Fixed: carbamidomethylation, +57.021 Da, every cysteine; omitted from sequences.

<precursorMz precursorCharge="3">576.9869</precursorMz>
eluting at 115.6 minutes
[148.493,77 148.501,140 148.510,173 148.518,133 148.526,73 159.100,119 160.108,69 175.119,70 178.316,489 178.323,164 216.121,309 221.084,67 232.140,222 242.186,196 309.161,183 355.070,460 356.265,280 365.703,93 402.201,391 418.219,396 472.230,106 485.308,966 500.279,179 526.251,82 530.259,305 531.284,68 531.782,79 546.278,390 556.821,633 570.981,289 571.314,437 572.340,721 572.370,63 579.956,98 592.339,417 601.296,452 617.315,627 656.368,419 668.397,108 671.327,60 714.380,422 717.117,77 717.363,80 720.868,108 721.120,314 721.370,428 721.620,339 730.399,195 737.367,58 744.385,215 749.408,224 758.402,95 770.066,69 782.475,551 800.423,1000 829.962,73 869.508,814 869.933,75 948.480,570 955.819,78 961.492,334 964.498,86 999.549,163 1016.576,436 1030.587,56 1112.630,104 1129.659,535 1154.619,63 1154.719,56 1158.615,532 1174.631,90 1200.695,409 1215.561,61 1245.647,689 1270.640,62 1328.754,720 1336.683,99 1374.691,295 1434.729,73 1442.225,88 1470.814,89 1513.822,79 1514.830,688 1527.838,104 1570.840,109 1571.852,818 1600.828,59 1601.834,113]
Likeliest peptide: IKPESLPSFLAQWGR 99%
Modified residues: none
Elemental formula: C81H125N21O21
Calculated monoisotopic mass: 1727.9359 Da
Precursor error: +1.7 ppm
Backbone bonds with an ion: 14 of 14
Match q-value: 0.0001
Peaks accounted for: y1 175.119; y2 232.140; y3 418.219; y4 546.278; y5 617.315; y5^2+ 309.161; y6 730.399; y6^2+ 365.703; y8 964.498; y9^2+ 531.284; y10 1174.631; y13^2+ 744.385; z1 159.100; z2 216.121; z3 402.201; z4 530.259; z5 601.296; z6 714.380; z8 948.480; z10 1158.615; z11 1245.647; z12 1374.691; z14^2+ 800.423; b2 242.186; b6 668.397; b9 999.549; b9^2+ 500.279; b10 1112.630; b10^2+ 556.821; b11^2+ 592.339; b12^2+ 656.368; b13^2+ 749.408; c3 356.265; c4 485.308; c5 572.340; c7 782.475; c8 869.508; c9 1016.576; c10 1129.659; c11 1200.695; c12 1328.754; c13 1514.830; c14 1571.852; c13-H 1513.822; c14-H 1570.840; precursor-H2O^3+ 570.981; precursor-NH3^3+ 571.314; y9^2+ isotope 531.782

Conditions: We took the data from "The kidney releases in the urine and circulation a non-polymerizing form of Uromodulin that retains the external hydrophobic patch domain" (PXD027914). Sample conditions: organism: Homo sapiens; method: Orbitrap Fusion Lumos, trypsin digest, EThcD. The enzyme used for digestion was trypsin. Fragmentation type: EThcD.